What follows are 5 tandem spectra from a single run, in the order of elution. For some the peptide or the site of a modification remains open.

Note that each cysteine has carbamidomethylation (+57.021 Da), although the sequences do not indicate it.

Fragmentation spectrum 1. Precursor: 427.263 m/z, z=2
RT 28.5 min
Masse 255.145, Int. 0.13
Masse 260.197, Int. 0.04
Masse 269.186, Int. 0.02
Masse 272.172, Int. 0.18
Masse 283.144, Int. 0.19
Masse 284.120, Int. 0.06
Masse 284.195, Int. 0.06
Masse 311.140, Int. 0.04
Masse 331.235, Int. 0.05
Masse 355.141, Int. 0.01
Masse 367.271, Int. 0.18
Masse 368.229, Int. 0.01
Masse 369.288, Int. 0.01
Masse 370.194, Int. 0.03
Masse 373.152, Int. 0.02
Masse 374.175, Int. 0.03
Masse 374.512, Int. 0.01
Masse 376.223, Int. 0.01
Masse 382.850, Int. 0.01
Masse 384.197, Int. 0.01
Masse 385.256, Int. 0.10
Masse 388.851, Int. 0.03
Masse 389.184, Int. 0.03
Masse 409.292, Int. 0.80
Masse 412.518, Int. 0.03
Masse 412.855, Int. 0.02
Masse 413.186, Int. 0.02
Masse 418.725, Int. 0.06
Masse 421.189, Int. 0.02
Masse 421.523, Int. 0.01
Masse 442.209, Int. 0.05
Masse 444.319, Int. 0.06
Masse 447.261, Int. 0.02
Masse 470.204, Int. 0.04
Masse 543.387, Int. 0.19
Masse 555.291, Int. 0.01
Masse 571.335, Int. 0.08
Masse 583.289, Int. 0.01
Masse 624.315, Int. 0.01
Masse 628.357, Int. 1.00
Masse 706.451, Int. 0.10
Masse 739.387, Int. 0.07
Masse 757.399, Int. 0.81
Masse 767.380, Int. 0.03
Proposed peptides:
1. FYVLAIK	0.90
PTMs: none; Calculated monoisotopic mass: 852.5109 Da; Source protein: tRNA (Guanosine-2'-O-)-methyltransferase (MXAN_1472, Q1DC94); Organism: Myxococcus xanthus
Identified fragments:
Masse 255.145, Int. 0.13 ?
Masse 260.197, Int. 0.04 y2
Masse 269.186, Int. 0.02 ?
Masse 272.172, Int. 0.18 ?
Masse 283.144, Int. 0.19 a2
Masse 284.120, Int. 0.06 ?
Masse 284.195, Int. 0.06 ?
Masse 311.140, Int. 0.04 b2
Masse 331.235, Int. 0.05 y3
Masse 355.141, Int. 0.01 ?
Masse 367.271, Int. 0.18 ?
Masse 368.229, Int. 0.01 ?
Masse 369.288, Int. 0.01 ?
Masse 370.194, Int. 0.03 ?
Masse 373.152, Int. 0.02 ?
Masse 374.175, Int. 0.03 ?
Masse 374.512, Int. 0.01 ?
Masse 376.223, Int. 0.01 ?
Masse 382.850, Int. 0.01 ?
Masse 384.197, Int. 0.01 ?
Masse 385.256, Int. 0.10 ?
Masse 388.851, Int. 0.03 ?
Masse 389.184, Int. 0.03 ?
Masse 409.292, Int. 0.80 ?
Masse 412.518, Int. 0.03 ?
Masse 412.855, Int. 0.02 ?
Masse 413.186, Int. 0.02 ?
Masse 418.725, Int. 0.06 ?
Masse 421.189, Int. 0.02 ?
Masse 421.523, Int. 0.01 ?
Masse 442.209, Int. 0.05 ?
Masse 444.319, Int. 0.06 y4
Masse 447.261, Int. 0.02 ?
Masse 470.204, Int. 0.04 ?
Masse 543.387, Int. 0.19 y5
Masse 555.291, Int. 0.01 ?
Masse 571.335, Int. 0.08 ?
Masse 583.289, Int. 0.01 ?
Masse 624.315, Int. 0.01 ?
Masse 628.357, Int. 1.00 ?
Masse 706.451, Int. 0.10 y6
Masse 739.387, Int. 0.07 ?
Masse 757.399, Int. 0.81 ?
Masse 767.380, Int. 0.03 ?

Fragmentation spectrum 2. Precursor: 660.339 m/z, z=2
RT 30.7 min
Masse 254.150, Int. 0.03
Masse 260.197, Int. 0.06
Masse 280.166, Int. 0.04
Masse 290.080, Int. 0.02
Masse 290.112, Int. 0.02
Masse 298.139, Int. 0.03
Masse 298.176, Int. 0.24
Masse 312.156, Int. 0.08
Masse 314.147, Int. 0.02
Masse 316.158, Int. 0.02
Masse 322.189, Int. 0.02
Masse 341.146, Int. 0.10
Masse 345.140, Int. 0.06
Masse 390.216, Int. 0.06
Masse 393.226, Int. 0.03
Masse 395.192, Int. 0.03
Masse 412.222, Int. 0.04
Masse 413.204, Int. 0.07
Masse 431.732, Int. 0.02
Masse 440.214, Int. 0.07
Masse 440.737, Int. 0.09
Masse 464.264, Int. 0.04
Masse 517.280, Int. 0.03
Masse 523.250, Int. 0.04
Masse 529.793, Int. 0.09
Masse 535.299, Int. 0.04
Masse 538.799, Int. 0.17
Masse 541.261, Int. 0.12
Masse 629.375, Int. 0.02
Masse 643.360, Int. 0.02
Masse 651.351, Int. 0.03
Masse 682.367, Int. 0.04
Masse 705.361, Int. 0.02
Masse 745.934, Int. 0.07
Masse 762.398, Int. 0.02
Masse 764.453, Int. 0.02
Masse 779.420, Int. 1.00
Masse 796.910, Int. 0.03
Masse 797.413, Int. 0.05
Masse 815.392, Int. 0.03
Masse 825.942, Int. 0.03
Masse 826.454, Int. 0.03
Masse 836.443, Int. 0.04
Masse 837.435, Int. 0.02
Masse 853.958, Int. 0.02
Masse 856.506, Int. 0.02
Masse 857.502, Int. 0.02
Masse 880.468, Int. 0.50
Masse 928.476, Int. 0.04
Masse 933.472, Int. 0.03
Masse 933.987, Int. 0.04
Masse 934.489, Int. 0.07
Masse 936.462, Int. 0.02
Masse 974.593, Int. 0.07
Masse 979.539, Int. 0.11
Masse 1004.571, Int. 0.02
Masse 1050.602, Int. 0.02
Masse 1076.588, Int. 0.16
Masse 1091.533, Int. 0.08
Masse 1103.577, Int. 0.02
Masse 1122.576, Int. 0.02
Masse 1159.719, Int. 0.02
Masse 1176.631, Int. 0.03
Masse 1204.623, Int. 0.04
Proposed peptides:
1. GADPVTPFAAAFR	0.99
PTMs: none; Calculated monoisotopic mass: 1318.6670 Da; Source protein: Methionine synthase (metH, Q1DAW7); Organism: Myxococcus xanthus
Identified fragments:
Masse 254.150, Int. 0.03 ?
Masse 260.197, Int. 0.06 ?
Masse 280.166, Int. 0.04 internal PVT-H2O
Masse 290.080, Int. 0.02 ?
Masse 290.112, Int. 0.02 ?
Masse 298.139, Int. 0.03 ?
Masse 298.176, Int. 0.24 internal PVT
Masse 312.156, Int. 0.08 internal DPV
Masse 314.147, Int. 0.02 ?
Masse 316.158, Int. 0.02 ?
Masse 322.189, Int. 0.02 y2
Masse 341.146, Int. 0.10 b4
Masse 345.140, Int. 0.06 ?
Masse 390.216, Int. 0.06 y7(2+)
Masse 393.226, Int. 0.03 y3
Masse 395.192, Int. 0.03 ?
Masse 412.222, Int. 0.04 a5
Masse 413.204, Int. 0.07 internal DPVT
Masse 431.732, Int. 0.02 y8-H2O(2+)
Masse 440.214, Int. 0.07 b5
Masse 440.737, Int. 0.09 y8(2+)
Masse 464.264, Int. 0.04 y4
Masse 517.280, Int. 0.03 ?
Masse 523.250, Int. 0.04 b6-H2O
Masse 529.793, Int. 0.09 y10-H2O(2+)
Masse 535.299, Int. 0.04 y5
Masse 538.799, Int. 0.17 y10(2+)
Masse 541.261, Int. 0.12 b6
Masse 629.375, Int. 0.02 ?
Masse 643.360, Int. 0.02 ?
Masse 651.351, Int. 0.03 ?
Masse 682.367, Int. 0.04 y6
Masse 705.361, Int. 0.02 ?
Masse 745.934, Int. 0.07 ?
Masse 762.398, Int. 0.02 y7-NH3
Masse 764.453, Int. 0.02 ?
Masse 779.420, Int. 1.00 y7
Masse 796.910, Int. 0.03 ?
Masse 797.413, Int. 0.05 ?
Masse 815.392, Int. 0.03 ?
Masse 825.942, Int. 0.03 ?
Masse 826.454, Int. 0.03 ?
Masse 836.443, Int. 0.04 ?
Masse 837.435, Int. 0.02 ?
Masse 853.958, Int. 0.02 ?
Masse 856.506, Int. 0.02 ?
Masse 857.502, Int. 0.02 ?
Masse 880.468, Int. 0.50 y8
Masse 928.476, Int. 0.04 ?
Masse 933.472, Int. 0.03 ?
Masse 933.987, Int. 0.04 ?
Masse 934.489, Int. 0.07 ?
Masse 936.462, Int. 0.02 ?
Masse 974.593, Int. 0.07 ?
Masse 979.539, Int. 0.11 y9
Masse 1004.571, Int. 0.02 ?
Masse 1050.602, Int. 0.02 ?
Masse 1076.588, Int. 0.16 y10
Masse 1091.533, Int. 0.08 ?
Masse 1103.577, Int. 0.02 ?
Masse 1122.576, Int. 0.02 ?
Masse 1159.719, Int. 0.02 ?
Masse 1176.631, Int. 0.03 ?
Masse 1204.623, Int. 0.04 ?

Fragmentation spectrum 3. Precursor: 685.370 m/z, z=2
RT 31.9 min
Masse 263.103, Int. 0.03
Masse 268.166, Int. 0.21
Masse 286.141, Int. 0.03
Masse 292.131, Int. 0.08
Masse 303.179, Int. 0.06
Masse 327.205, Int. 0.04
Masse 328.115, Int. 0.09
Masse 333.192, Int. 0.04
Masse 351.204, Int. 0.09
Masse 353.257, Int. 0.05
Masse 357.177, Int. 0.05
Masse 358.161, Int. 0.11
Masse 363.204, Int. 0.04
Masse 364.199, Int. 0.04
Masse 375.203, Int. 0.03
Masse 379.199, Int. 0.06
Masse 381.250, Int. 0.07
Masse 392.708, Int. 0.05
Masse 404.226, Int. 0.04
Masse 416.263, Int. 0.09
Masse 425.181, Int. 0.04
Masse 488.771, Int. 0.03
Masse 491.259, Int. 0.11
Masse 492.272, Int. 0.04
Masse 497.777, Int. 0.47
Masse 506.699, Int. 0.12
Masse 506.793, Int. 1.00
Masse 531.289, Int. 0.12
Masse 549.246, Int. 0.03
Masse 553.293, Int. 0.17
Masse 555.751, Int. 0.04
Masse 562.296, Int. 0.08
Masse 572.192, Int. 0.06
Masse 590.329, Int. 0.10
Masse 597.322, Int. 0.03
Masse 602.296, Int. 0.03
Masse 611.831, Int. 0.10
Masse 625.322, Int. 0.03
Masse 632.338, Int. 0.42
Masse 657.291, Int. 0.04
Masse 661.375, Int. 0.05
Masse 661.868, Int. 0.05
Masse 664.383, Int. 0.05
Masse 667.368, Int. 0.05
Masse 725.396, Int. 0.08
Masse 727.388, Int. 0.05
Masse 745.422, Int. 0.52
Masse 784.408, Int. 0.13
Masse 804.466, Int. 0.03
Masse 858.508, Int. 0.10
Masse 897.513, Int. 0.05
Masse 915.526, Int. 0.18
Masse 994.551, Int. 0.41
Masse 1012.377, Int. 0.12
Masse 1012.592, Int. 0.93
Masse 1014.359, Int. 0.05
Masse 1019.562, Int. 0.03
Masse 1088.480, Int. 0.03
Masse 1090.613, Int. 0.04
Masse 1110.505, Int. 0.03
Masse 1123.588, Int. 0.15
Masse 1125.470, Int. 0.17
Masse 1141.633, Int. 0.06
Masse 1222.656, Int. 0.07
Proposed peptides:
1. DLEPGIITDLAGR	0.99
PTMs: none; Calculated monoisotopic mass: 1368.7249 Da; Source protein: Tryptophan 2,3-dioxygenase (kynA, Q1CVR6); Organism: Myxococcus xanthus
Identified fragments:
Masse 263.103, Int. 0.03 ?
Masse 268.166, Int. 0.21 internal PGI
Masse 286.141, Int. 0.03 ?
Masse 292.131, Int. 0.08 ?
Masse 303.179, Int. 0.06 y3
Masse 327.205, Int. 0.04 ?
Masse 328.115, Int. 0.09 ?
Masse 333.192, Int. 0.04 ?
Masse 351.204, Int. 0.09 ?
Masse 353.257, Int. 0.05 ?
Masse 357.177, Int. 0.05 internal DLAG
Masse 358.161, Int. 0.11 b3
Masse 363.204, Int. 0.04 ?
Masse 364.199, Int. 0.04 ?
Masse 375.203, Int. 0.03 ?
Masse 379.199, Int. 0.06 ?
Masse 381.250, Int. 0.07 internal PGII
Masse 392.708, Int. 0.05 ?
Masse 404.226, Int. 0.04 ?
Masse 416.263, Int. 0.09 y4
Masse 425.181, Int. 0.04 ?
Masse 488.771, Int. 0.03 ?
Masse 491.259, Int. 0.11 ?
Masse 492.272, Int. 0.04 ?
Masse 497.777, Int. 0.47 ?
Masse 506.699, Int. 0.12 ?
Masse 506.793, Int. 1.00 y10(2+)
Masse 531.289, Int. 0.12 y5
Masse 549.246, Int. 0.03 ?
Masse 553.293, Int. 0.17 ?
Masse 555.751, Int. 0.04 ?
Masse 562.296, Int. 0.08 ?
Masse 572.192, Int. 0.06 ?
Masse 590.329, Int. 0.10 ?
Masse 597.322, Int. 0.03 a6
Masse 602.296, Int. 0.03 ?
Masse 611.831, Int. 0.10 ?
Masse 625.322, Int. 0.03 b6
Masse 632.338, Int. 0.42 y6
Masse 657.291, Int. 0.04 ?
Masse 661.375, Int. 0.05 ?
Masse 661.868, Int. 0.05 ?
Masse 664.383, Int. 0.05 ?
Masse 667.368, Int. 0.05 ?
Masse 725.396, Int. 0.08 ?
Masse 727.388, Int. 0.05 ?
Masse 745.422, Int. 0.52 y7
Masse 784.408, Int. 0.13 ?
Masse 804.466, Int. 0.03 ?
Masse 858.508, Int. 0.10 y8
Masse 897.513, Int. 0.05 y9-H2O
Masse 915.526, Int. 0.18 y9
Masse 994.551, Int. 0.41 ?
Masse 1012.377, Int. 0.12 ?
Masse 1012.592, Int. 0.93 ?
Masse 1014.359, Int. 0.05 ?
Masse 1019.562, Int. 0.03 ?
Masse 1088.480, Int. 0.03 ?
Masse 1090.613, Int. 0.04 ?
Masse 1110.505, Int. 0.03 ?
Masse 1123.588, Int. 0.15 ?
Masse 1125.470, Int. 0.17 ?
Masse 1141.633, Int. 0.06 y11
Masse 1222.656, Int. 0.07 ?
Further peaks fit a co-eluting peptide: MMGHDLPDDLYGAVVEPLGHVSAASR [z=4] - 404.23 is y4, 491.26 is y5, 590.33 is y6, 727.39 is y7, 784.41 is y8, 994.55 is y10, 1123.59 is y11, 1125.47 is b10, 1222.66 is y12

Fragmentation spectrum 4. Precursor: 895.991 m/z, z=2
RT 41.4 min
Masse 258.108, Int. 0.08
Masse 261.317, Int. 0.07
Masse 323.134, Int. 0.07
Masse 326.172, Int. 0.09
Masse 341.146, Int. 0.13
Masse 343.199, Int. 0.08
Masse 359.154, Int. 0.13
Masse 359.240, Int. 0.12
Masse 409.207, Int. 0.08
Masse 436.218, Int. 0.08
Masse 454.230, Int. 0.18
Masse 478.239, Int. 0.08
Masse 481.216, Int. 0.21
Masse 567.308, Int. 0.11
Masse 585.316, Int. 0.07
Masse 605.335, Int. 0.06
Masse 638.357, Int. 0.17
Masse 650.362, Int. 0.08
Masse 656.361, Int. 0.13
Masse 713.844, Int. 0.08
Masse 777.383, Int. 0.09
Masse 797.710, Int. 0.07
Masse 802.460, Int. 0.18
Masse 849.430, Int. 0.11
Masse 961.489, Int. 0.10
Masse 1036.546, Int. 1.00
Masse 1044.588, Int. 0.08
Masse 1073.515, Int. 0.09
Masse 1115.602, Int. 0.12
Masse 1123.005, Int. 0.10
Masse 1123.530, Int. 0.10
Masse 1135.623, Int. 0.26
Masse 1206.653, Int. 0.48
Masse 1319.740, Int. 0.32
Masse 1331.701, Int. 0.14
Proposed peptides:
1. EGATLLAVPAAFTLMTGK	0.90
PTMs: none; Calculated monoisotopic mass: 1789.9648 Da; Source protein: Hydrolase, carbon-nitrogen family (MXAN_2064, Q1DAN0); Organism: Myxococcus xanthus
Identified fragments:
Masse 258.108, Int. 0.08 b3
Masse 261.317, Int. 0.07 ?
Masse 323.134, Int. 0.07 ?
Masse 326.172, Int. 0.09 ?
Masse 341.146, Int. 0.13 b4-H2O
Masse 343.199, Int. 0.08 internal GATL
Masse 359.154, Int. 0.13 b4
Masse 359.240, Int. 0.12 ?
Masse 409.207, Int. 0.08 ?
Masse 436.218, Int. 0.08 y4
Masse 454.230, Int. 0.18 b5-H2O
Masse 478.239, Int. 0.08 ?
Masse 481.216, Int. 0.21 ?
Masse 567.308, Int. 0.11 b6-H2O
Masse 585.316, Int. 0.07 b6
Masse 605.335, Int. 0.06 ?
Masse 638.357, Int. 0.17 b7-H2O
Masse 650.362, Int. 0.08 y6
Masse 656.361, Int. 0.13 b7
Masse 713.844, Int. 0.08 ?
Masse 777.383, Int. 0.09 ?
Masse 797.710, Int. 0.07 ?
Masse 802.460, Int. 0.18 ?
Masse 849.430, Int. 0.11 ?
Masse 961.489, Int. 0.10 ?
Masse 1036.546, Int. 1.00 y10
Masse 1044.588, Int. 0.08 ?
Masse 1073.515, Int. 0.09 ?
Masse 1115.602, Int. 0.12 ?
Masse 1123.005, Int. 0.10 ?
Masse 1123.530, Int. 0.10 ?
Masse 1135.623, Int. 0.26 y11
Masse 1206.653, Int. 0.48 y12
Masse 1319.740, Int. 0.32 y13
Masse 1331.701, Int. 0.14 ?

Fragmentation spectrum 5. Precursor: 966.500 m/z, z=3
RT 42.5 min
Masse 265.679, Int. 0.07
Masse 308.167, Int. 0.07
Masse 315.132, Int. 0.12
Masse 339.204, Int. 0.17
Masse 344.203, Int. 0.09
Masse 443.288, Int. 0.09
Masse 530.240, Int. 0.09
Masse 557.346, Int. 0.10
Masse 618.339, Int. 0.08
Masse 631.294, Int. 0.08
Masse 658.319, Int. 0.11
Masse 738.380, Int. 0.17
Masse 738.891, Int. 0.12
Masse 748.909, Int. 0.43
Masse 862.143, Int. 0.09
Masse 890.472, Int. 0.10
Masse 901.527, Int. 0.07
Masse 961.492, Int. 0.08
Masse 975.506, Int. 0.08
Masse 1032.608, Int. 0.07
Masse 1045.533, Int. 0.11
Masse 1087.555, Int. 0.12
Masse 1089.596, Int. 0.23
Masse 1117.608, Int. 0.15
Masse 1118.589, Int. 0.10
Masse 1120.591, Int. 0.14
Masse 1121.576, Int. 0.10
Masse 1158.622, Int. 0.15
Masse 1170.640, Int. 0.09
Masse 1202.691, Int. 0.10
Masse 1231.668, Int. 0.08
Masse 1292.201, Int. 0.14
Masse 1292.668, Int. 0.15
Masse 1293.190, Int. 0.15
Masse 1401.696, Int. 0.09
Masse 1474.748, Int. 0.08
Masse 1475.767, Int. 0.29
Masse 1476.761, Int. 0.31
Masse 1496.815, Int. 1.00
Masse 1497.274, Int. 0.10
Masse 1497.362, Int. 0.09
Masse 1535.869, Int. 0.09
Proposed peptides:
1. ADQPFVTLNCAAIPAGLLESELFGHVK	0.60
Identified fragments:
Masse 265.679, Int. 0.07 ?
Masse 308.167, Int. 0.07 ?
Masse 315.132, Int. 0.12 b3
Masse 339.204, Int. 0.17 internal IPAG
Masse 344.203, Int. 0.09 ?
Masse 443.288, Int. 0.09 ?
Masse 530.240, Int. 0.09 ?
Masse 557.346, Int. 0.10 ?
Masse 618.339, Int. 0.08 ?
Masse 631.294, Int. 0.08 ?
Masse 658.319, Int. 0.11 b6
Masse 738.380, Int. 0.17 ?
Masse 738.891, Int. 0.12 ?
Masse 748.909, Int. 0.43 y14(2+)
Masse 862.143, Int. 0.09 ?
Masse 890.472, Int. 0.10 ?
Masse 901.527, Int. 0.07 ?
Masse 961.492, Int. 0.08 ?
Masse 975.506, Int. 0.08 ?
Masse 1032.608, Int. 0.07 ?
Masse 1045.533, Int. 0.11 y9
Masse 1087.555, Int. 0.12 ?
Masse 1089.596, Int. 0.23 ?
Masse 1117.608, Int. 0.15 ?
Masse 1118.589, Int. 0.10 ?
Masse 1120.591, Int. 0.14 y21(2+)
Masse 1121.576, Int. 0.10 ?
Masse 1158.622, Int. 0.15 y10
Masse 1170.640, Int. 0.09 ?
Masse 1202.691, Int. 0.10 ?
Masse 1231.668, Int. 0.08 ?
Masse 1292.201, Int. 0.14 y24(2+)
Masse 1292.668, Int. 0.15 ?
Masse 1293.190, Int. 0.15 ?
Masse 1401.696, Int. 0.09 b13
Masse 1474.748, Int. 0.08 ?
Masse 1475.767, Int. 0.29 ?
Masse 1476.761, Int. 0.31 ?
Masse 1496.815, Int. 1.00 y14
Masse 1497.274, Int. 0.10 ?
Masse 1497.362, Int. 0.09 ?
Masse 1535.869, Int. 0.09 ?

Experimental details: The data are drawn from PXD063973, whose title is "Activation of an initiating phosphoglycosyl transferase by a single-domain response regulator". The material is from Myxococcus xanthus DK 1622. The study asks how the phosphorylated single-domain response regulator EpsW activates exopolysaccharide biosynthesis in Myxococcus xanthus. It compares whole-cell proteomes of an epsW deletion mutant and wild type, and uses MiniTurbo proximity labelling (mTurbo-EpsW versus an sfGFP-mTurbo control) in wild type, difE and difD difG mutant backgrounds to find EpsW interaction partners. The sample: strain: DK1622 background; material: cells. Protease used: trypsin. Instrument: Orbitrap Exploris 480; fragmentation: HCD.